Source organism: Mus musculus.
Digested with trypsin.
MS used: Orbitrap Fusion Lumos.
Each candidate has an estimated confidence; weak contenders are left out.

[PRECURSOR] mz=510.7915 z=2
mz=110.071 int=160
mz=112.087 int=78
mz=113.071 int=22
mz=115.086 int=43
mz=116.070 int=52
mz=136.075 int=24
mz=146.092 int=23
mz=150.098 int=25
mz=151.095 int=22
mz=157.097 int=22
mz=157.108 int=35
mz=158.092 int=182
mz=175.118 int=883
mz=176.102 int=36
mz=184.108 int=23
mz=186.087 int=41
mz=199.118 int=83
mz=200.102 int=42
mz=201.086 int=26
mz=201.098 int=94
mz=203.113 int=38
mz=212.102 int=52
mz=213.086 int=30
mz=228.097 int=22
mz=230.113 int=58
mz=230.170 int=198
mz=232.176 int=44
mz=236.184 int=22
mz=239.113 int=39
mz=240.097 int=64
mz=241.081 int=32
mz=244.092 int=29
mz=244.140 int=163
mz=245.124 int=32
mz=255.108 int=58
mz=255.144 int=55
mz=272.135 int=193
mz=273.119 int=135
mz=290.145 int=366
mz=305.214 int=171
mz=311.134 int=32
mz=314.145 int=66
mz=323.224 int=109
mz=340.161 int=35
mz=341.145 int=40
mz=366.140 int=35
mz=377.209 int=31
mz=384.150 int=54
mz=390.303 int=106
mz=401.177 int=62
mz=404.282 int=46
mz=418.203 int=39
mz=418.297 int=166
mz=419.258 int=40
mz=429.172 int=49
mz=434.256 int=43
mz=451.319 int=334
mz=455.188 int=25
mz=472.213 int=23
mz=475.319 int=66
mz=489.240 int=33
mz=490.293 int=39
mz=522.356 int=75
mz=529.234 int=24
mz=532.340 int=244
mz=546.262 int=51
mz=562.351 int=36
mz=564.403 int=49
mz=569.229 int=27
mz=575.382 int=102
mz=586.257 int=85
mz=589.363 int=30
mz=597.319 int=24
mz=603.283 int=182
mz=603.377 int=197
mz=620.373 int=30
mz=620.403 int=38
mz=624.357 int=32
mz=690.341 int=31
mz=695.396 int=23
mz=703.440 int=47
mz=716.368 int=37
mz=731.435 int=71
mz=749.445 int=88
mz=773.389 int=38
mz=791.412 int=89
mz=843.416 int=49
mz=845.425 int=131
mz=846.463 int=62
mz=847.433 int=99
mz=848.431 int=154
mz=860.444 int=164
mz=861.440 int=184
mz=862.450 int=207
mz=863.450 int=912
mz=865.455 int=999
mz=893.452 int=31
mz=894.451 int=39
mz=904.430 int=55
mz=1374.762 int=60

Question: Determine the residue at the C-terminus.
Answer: R, arginine.

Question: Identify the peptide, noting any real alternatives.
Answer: [TMTpro]-IGGAQN[Deamidated]R
Posterior probability: 99%
Other possibilities: none

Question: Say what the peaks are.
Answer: 112.087 -> R-NH3 immonium; 157.108 -> y1-H2O; 158.092 -> y1-NH3; 175.118 -> y1; 186.087 -> internal GGA; 245.124 -> y4^2; 272.135 -> y2-H2O; 273.119 -> y2-NH3; 290.145 -> y2; 305.214 -> cleaved tag; 314.145 -> internal GGAQ; 390.303 -> a1; 401.177 -> y3-NH3; 418.203 -> y3; 418.297 -> b1; 472.213 -> y4-NH3; 475.319 -> b2; 489.240 -> y4; 529.234 -> y5-NH3; 532.340 -> b3; 546.262 -> y5; 575.382 -> a4; 586.257 -> y6-NH3; 603.283 -> y6; 603.377 -> b4; 703.440 -> a5; 731.435 -> b5; 846.463 -> b6

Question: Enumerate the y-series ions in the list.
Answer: y1, y2, y3, y4, y5 and y6.

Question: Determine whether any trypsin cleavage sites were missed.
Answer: No missed sites.